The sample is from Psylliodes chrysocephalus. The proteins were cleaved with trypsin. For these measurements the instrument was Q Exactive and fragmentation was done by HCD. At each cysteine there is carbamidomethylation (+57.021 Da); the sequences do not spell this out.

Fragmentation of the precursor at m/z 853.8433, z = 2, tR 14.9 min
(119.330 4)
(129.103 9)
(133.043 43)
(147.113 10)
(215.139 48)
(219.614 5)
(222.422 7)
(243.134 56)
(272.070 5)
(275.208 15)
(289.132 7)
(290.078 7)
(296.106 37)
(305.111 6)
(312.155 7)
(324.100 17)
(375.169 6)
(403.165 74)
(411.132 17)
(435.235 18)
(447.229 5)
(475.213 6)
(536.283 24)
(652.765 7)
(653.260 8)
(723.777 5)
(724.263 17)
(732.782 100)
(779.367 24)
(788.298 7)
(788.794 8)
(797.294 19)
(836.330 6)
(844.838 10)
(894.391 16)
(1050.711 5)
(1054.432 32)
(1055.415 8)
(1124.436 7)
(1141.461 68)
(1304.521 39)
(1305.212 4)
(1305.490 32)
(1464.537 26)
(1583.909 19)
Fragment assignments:
ion	m/z
y1-H2O	129.103
immonium C(cam)	133.043
y1	147.113
a2	215.139
b2	243.134
EC-H2O internal	272.070
y2	275.208
CK internal	289.132
EC internal	290.078
CY-CO internal	296.106
CY internal	324.100
a3	375.169
b3	403.165
CYS internal	411.132
y3	435.235
y4	536.283
y10++	652.765
b5	653.260
y11-H2O++	723.777
y11-NH3++	724.263
y11++	732.782
y6	779.367
y12-H2O++	788.298
y12-NH3++	788.794
y12++	797.294
p-H2O++	844.838
y7	894.391
y8	1054.432
y9-NH3	1124.436
y9	1141.461
y10	1304.521
y11	1464.537
Peptide call: LECYSCDNETCKK
Match confidence: confident
Not ruled out: none close
PTMs: only the fixed ones
Formula: C67H107N19O27S3
Calculated mass: 1705.6746 Da
Precursor error: -1.5 ppm
Share of listed intensity explained: 87%
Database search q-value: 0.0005
Protein match: Protein quiver (PSYICH_LOCUS7577, A0A9P0CNE8)
Residues: 20-32
Organism: Psylliodes chrysocephalus
Residues the ladder does not order: N8-E9